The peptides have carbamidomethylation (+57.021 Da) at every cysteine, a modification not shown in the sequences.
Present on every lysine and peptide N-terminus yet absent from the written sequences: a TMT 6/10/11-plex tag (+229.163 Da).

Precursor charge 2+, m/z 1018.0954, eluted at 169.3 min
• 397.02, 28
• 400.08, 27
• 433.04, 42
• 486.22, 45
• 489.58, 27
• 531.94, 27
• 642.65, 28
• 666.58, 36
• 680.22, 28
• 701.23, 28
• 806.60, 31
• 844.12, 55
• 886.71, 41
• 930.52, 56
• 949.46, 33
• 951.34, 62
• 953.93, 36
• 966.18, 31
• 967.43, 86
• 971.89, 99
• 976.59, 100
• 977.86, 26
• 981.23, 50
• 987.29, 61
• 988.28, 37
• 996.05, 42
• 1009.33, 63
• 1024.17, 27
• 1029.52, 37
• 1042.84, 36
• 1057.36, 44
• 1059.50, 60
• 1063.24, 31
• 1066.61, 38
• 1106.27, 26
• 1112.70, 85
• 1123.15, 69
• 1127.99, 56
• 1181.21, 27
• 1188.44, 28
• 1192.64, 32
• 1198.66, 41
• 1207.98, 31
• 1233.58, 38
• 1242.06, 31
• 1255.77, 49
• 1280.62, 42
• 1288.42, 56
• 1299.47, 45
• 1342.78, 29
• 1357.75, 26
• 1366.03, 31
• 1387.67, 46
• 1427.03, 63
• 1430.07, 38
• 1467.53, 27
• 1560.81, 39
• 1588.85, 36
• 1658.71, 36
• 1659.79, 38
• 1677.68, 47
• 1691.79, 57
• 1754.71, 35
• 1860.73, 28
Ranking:
1. VQGLDTSEGLLLFGK - 99%
Explained intensity: 17%
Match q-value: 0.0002
From protein: WD repeat and FYVE domain-containing protein 3 (WDFY3, Q8IZQ1)
Protein positions: 2545-2559
Species: Homo sapiens
Precursor neutral mass: 2034.176 Da
Explained peaks:
m/z 433.04: y2
m/z 486.22: a3
m/z 806.60: y5
m/z 930.52: b7
m/z 976.59: y7
m/z 1009.33: prec-H2O++
m/z 1059.50: b8
m/z 1192.64: y9
m/z 1342.78: b11

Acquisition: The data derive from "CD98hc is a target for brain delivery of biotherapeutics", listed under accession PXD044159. Sample species: Homo sapiens. enzyme=trypsin. Which instrument and fragmentation? Orbitrap Fusion and CID. Low-resolution MS/MS; allow 0.5 m/z on fragment masses.